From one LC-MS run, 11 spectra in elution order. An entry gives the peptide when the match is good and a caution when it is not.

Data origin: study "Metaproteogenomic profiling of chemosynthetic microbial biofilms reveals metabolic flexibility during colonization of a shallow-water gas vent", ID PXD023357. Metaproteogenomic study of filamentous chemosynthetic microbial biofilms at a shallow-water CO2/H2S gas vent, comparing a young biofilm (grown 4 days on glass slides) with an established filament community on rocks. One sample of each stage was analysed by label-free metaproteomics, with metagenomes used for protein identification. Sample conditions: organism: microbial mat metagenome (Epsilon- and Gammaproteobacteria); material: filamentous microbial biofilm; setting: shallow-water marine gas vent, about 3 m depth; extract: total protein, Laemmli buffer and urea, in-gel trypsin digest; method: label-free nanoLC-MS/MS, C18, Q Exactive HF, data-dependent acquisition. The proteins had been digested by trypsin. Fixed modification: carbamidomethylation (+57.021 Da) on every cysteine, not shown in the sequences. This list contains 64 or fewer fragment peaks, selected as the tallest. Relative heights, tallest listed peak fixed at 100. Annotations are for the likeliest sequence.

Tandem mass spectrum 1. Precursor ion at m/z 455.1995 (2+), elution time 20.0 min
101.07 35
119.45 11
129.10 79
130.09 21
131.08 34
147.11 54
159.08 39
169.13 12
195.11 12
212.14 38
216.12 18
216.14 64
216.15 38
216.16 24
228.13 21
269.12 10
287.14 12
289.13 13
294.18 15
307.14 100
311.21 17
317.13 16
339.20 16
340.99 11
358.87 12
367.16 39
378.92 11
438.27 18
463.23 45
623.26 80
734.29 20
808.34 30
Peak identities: {"y2": 307.14, "y5": 623.26, "y1-H2O": 129.10, "y1": 147.11, "y4": 463.23, "b2": 159.08, "imm Q": 101.07, "a2": 131.08, "y7": 808.34, "y1-NH3": 130.09, "y6-NH3": 734.29, "internal-CGV": 317.13, "y2-H2O": 289.13, "b3": 287.14, "b3-H2O": 269.12}
Putative peptide: TGQCGVCK
Est. probability: 0.95
Chemical formula: C34H60N12O13S2

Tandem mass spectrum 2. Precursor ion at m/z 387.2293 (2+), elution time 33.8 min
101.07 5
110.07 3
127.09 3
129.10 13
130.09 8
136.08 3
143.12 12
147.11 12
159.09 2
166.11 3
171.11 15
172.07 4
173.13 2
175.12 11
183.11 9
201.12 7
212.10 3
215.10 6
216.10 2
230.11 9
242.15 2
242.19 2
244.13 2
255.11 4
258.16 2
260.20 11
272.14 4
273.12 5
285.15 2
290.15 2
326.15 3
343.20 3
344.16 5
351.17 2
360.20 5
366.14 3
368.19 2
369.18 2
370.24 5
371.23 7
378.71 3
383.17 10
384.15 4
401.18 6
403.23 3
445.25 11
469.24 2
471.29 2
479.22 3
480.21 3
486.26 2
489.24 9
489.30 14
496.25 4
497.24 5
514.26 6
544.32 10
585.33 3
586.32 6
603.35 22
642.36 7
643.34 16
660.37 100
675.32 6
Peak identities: no ion series assigned
Putative peptide: unidentified

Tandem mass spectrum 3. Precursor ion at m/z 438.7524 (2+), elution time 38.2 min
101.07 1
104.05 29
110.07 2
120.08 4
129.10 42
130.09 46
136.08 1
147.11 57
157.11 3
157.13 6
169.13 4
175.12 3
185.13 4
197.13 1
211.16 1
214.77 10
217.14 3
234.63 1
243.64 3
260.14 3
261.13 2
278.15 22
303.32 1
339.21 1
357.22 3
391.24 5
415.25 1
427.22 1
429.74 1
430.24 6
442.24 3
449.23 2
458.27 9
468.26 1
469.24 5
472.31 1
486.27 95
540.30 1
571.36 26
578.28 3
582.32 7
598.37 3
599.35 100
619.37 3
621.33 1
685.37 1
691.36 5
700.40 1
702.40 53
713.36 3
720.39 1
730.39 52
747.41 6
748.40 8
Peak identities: {"b5": 599.35, "b4": 486.27, "y1": 147.11, "a6": 702.40, "b6": 730.39, "y1-NH3": 130.09, "y1-H2O": 129.10, "imm M": 104.05, "a5": 571.36, "y2": 278.15, "a4": 458.27, "b5-NH3": 582.32, "p-NH3²⁺": 430.24, "y3": 391.24, "b4-NH3": 469.24, "y2-H2O": 260.14, "b3": 357.22, "b4²⁺": 243.64, "b6-NH3": 713.36, "y2-NH3": 261.13, "y5": 621.33, "b4-H2O²⁺": 234.63, "b3-H2O": 339.21, "b4-H2O": 468.26, "y6": 720.39, "p-H2O²⁺": 429.74}
Putative peptide: RVTELMK
Est. probability: 0.90
Chemical formula: C37H69N11O11S

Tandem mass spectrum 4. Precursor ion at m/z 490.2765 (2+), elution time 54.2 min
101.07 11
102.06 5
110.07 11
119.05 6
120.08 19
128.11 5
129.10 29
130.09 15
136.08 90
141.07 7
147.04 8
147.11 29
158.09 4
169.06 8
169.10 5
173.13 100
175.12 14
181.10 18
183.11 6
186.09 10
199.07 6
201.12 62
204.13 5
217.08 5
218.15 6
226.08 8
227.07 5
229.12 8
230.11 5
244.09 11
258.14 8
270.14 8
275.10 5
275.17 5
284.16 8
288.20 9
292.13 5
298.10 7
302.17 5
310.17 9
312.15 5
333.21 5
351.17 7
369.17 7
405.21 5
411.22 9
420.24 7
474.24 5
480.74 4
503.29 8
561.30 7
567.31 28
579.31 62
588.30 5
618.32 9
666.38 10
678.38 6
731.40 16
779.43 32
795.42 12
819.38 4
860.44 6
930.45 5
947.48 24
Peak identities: {"a2": 173.13, "imm Y": 136.08, "y5": 579.31, "b2": 201.12, "y7": 779.43, "y1": 147.11, "y1-H2O": 129.10, "y1-NH3": 130.09, "y2": 310.17, "y3": 411.22, "internal-PAT": 270.14, "b3-H2O": 284.16, "y5-H2O": 561.30, "y6": 678.38, "b2-H2O": 183.11, "b3": 302.17, "internal-PA": 169.10}
Putative peptide: TVTVPATYK
Est. probability: 0.90
Chemical formula: C45H74N10O14

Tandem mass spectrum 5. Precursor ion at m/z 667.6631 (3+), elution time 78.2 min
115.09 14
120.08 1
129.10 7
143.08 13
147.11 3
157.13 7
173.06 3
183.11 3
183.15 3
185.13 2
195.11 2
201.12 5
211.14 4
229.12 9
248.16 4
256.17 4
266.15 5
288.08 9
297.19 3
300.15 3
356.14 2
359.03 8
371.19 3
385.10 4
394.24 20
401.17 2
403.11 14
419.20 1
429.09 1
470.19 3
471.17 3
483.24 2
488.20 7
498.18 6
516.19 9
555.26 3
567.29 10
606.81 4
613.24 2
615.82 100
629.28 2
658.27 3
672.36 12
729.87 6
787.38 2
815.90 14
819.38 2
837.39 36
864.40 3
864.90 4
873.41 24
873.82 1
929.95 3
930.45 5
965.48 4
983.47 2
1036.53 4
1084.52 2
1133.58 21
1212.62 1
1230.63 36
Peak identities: no ion series assigned
Putative peptide: not identified

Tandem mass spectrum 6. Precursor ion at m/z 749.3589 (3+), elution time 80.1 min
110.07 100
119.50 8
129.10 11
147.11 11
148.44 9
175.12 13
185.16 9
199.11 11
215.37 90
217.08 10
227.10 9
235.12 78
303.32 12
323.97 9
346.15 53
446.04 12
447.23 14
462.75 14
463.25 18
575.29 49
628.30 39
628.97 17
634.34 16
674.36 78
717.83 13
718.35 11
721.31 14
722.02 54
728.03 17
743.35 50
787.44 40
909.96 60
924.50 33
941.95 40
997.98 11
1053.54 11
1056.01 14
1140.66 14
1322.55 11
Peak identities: no ion series assigned
Putative peptide: no reliable match

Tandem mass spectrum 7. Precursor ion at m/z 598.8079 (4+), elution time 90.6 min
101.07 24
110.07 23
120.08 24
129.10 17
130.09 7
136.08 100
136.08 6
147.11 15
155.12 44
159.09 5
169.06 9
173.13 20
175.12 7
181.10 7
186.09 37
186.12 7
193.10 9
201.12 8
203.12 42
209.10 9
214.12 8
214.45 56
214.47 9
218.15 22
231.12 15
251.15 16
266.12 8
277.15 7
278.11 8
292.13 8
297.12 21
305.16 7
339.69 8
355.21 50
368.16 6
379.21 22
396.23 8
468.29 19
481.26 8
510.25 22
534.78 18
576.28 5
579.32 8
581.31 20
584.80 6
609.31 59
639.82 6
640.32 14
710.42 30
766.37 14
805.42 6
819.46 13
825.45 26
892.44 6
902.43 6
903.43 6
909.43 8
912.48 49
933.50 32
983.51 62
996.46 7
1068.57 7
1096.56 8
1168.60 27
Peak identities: {"y9": 983.51, "b5": 609.31, "y3": 355.21, "y8": 912.48, "a2": 203.12, "internal-QG": 186.09, "y6": 710.42, "y11": 1168.60, "y7": 825.45, "imm Q": 101.07, "imm F": 120.08, "imm H": 110.07, "internal-MIHQ": 510.25, "internal-IHQ": 379.21, "y2": 218.15, "y4": 468.29, "y1-H2O": 129.10, "internal-IH": 251.15, "y1": 147.11, "b2": 231.12, "y12-NH3²⁺": 640.32, "internal-HA": 209.10, "internal-HQ": 266.12, "y2-NH3": 201.12, "b4": 481.26, "b10": 1096.56, "y5-H2O": 579.32, "b5²⁺": 305.16, "y1-NH3": 130.09, "a10": 1068.57, "y11²⁺": 584.80, "y12-H2O²⁺": 639.82, "y17²⁺": 892.44, "y11-NH3²⁺": 576.28}
Putative peptide: VMIHQP(+15.99)LGGFQGQASDIEIHAK
Est. probability: 0.95
Chemical formula: C105H166N30O32S

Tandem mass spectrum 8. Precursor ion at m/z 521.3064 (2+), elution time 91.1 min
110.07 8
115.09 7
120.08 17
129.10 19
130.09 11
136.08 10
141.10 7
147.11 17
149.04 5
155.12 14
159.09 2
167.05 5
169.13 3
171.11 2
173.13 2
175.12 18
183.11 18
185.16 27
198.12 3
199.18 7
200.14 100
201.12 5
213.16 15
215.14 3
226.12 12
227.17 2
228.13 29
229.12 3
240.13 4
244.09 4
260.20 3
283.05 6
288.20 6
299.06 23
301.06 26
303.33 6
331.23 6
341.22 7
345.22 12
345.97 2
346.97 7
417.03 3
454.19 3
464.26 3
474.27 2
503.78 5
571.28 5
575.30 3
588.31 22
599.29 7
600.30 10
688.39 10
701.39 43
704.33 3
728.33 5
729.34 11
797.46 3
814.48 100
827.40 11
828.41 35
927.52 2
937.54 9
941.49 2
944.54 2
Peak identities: {"a2": 200.14, "y7": 814.48, "y6": 701.39, "b2": 228.13, "y5": 588.31, "y1": 175.12, "y3": 345.22, "b3": 341.22, "internal-IL-CO": 199.18, "y2": 288.20, "y5-NH3": 571.28, "internal-NE": 244.09, "y7-NH3": 797.46, "internal-IL": 227.17, "y4": 474.27, "internal-GI": 171.11}
Putative peptide: NILLNEGIR
Est. probability: 0.70
Runners-up: NLLLNEGIR, probability 0.30
Leucine and isoleucine cannot be told apart here.

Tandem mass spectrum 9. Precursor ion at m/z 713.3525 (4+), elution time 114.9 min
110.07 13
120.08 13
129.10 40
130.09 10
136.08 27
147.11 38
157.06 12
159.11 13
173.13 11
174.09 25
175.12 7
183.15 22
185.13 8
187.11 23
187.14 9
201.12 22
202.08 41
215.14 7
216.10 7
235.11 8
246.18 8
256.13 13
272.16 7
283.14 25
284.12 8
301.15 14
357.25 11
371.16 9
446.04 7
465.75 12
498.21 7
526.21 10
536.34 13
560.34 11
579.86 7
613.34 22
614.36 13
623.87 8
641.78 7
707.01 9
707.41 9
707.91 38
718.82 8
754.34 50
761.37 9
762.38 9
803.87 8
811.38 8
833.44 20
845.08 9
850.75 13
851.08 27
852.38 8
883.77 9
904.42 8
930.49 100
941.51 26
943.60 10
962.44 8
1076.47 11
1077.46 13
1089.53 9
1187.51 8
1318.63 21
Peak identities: no ion series assigned
Putative peptide: no peptide assigned

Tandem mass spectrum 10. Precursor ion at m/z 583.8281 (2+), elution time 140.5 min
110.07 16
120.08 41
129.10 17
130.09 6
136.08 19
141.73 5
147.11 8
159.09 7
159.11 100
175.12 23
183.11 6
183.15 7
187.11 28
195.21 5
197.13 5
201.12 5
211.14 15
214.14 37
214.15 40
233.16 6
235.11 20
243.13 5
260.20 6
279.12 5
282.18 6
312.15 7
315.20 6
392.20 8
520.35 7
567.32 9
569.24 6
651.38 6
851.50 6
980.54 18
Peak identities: {"a2": 159.11, "imm F": 120.08, "b2": 187.11, "y8": 980.54, "y1-H2O": 129.10, "y1": 147.11, "internal-IMF": 392.20, "y4": 520.35, "y2": 260.20, "y1-NH3": 130.09, "y5": 651.38, "internal-SI-H2O": 183.11, "y7": 851.50, "internal-SI": 201.12, "internal-MF": 279.12}
Putative peptide: SVESIMFILK
Est. probability: 0.95
Chemical formula: C54H91N11O15S

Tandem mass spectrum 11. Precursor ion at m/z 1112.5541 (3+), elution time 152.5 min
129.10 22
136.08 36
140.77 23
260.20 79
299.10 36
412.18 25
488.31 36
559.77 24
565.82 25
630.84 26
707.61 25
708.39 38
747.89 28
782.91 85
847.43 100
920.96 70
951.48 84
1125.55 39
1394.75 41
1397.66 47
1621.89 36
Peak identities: no ion series assigned
Putative peptide: no reliable match